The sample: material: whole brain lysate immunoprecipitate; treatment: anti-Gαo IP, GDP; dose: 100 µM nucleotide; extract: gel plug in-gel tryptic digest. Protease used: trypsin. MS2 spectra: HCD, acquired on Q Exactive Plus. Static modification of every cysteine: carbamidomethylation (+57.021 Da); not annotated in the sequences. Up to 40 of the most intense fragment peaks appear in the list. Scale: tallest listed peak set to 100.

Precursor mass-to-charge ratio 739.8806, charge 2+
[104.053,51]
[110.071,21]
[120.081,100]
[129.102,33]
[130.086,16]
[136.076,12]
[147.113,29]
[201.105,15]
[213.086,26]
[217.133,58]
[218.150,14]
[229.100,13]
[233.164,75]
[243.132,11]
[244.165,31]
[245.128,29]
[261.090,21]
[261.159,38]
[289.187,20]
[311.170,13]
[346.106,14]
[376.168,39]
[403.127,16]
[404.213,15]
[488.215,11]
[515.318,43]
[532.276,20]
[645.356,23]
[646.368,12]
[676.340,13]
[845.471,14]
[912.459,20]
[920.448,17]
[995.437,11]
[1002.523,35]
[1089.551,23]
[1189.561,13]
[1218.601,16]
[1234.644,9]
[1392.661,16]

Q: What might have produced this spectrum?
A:
1. FLESPDFQPSIAK: 99%

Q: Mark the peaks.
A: imm F at 120.081, y1-H2O at 129.102, y1-NH3 at 130.086, y1 at 147.113, y2 at 218.150, a2 at 233.164, b2 at 261.159, int(PDFQ) at 488.215, y5 at 515.318, y9 at 1002.523, y10 at 1089.551, y11 at 1218.601

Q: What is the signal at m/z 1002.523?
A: The peak at m/z 1002.523 is the ion y9, which here means the last 9 residues (PDFQPSIAK), charge 1+.

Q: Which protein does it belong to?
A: Serine/threonine-protein phosphatase 2A 56 kDa regulatory subunit alpha isoform (Ppp2r5a, Q6PD03), residues 169 to 181.